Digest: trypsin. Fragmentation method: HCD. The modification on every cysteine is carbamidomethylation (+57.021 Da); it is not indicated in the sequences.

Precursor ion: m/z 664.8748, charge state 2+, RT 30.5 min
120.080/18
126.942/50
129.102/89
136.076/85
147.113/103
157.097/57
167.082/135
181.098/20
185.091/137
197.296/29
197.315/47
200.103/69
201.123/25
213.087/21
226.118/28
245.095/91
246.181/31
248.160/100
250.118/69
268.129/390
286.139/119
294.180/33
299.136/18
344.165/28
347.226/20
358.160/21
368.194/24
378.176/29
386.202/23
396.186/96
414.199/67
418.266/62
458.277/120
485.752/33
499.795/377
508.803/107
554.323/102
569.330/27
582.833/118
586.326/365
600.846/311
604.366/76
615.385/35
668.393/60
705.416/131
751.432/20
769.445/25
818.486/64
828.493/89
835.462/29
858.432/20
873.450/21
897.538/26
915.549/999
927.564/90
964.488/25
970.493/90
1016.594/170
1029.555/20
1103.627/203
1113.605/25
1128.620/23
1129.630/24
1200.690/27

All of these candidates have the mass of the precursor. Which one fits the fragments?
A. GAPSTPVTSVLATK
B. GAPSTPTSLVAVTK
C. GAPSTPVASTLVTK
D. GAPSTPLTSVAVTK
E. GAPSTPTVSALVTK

D.

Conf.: 0.99
What each peak is:
* 129.10 = y1-H2O
* 147.11 = y1
* 157.10 = int PS-CO
* 167.08 = int PS-H2O
* 185.09 = int PS
* 201.12 = int VT
* 226.12 = b3
* 248.16 = y2
* 268.13 = int PST-H2O
* 286.14 = int PST
* 347.23 = y3
* 386.20 = a5
* 396.19 = b5-H2O
* 414.20 = b5
* 418.27 = y4
* 458.28 = y9++
* 499.80 = y10-H2O++
* 508.80 = y10++
* 569.33 = int PLTSVA
* 600.85 = y12++
* 604.37 = y6
* 705.42 = y7
* 818.49 = y8
* 897.54 = y9-H2O
* 915.55 = y9
* 1016.59 = y10
* 1103.63 = y11
* 1200.69 = y12